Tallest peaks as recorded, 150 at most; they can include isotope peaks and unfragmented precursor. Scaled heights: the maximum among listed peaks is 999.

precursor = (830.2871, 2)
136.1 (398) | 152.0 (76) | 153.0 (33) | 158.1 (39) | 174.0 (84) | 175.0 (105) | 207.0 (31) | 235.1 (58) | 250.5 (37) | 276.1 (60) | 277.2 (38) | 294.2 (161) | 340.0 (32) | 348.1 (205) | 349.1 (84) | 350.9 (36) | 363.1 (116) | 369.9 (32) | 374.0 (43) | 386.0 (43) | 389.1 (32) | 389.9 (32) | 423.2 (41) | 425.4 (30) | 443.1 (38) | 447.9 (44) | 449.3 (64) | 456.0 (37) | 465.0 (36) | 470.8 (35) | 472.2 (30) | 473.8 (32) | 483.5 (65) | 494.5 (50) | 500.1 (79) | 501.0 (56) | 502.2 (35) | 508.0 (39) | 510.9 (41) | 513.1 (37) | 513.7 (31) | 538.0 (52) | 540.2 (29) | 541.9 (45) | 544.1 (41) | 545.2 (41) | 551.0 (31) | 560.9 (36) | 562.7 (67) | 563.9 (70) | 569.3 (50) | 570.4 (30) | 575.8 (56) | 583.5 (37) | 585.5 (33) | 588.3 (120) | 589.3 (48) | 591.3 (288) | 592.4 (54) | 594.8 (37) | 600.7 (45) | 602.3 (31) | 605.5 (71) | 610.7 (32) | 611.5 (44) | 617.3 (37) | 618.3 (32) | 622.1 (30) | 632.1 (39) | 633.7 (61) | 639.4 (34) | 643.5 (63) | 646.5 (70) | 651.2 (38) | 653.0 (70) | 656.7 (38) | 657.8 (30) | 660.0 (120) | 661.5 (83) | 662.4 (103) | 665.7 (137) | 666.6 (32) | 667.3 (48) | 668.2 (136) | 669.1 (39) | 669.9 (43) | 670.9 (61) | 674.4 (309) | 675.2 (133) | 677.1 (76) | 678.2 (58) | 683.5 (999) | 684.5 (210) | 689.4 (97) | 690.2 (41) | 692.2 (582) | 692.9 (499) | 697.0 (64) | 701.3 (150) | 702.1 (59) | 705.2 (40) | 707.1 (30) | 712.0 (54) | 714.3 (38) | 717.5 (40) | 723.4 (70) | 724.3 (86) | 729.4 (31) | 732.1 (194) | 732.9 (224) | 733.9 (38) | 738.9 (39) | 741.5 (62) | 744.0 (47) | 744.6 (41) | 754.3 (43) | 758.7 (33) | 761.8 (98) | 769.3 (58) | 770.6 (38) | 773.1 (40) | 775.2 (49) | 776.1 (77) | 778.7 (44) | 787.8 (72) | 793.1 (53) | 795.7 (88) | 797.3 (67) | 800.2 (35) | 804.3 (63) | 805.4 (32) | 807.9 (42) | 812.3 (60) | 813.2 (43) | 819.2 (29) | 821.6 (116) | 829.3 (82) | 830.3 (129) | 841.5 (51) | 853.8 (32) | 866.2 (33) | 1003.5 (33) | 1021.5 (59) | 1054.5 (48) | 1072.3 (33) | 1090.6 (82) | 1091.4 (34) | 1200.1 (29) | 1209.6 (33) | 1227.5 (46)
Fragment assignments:
| m/z | ion |
|---|---|
| 175.0 | y1 +R |
| 591.3 | y5 |
| 683.5 | y10 2+ |
| 294.2 | b2 +RH |
| 692.9 | b10 2+ |
| 797.3 | y7-H3PO4 |
| 443.1 | b3-H2O |
| 500.1 | b4-H3PO4 |
| 667.3 | b5-H3PO4 |
| 804.3 | b6-H3PO4 |
| 363.1 | y3 or b3-H3PO4 |
| 592.4 | y5 iso1 |
| 805.4 | b6-H3PO4 iso1 |
Match: RHS(ph)HS(ph)HS(ph)PMSTR (fairly high)
Modified residues: phosphorylation on S3, phosphorylation on S5 and phosphorylation on S7
Formula: C56H93N24O27P3S
Precursor error: +1.3 ppm
Protein's organism: Mus musculus
Neutral mass: 1658.560 Da

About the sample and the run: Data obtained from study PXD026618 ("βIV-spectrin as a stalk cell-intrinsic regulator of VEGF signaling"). Organism: Mus musculus. Recorded for this sample: material: endothelial cells; extract: phosphopeptide enrichment, TiO2. Run on Orbitrap Fusion Lumos. Fragment masses are of low resolution, good to about 0.5 m/z.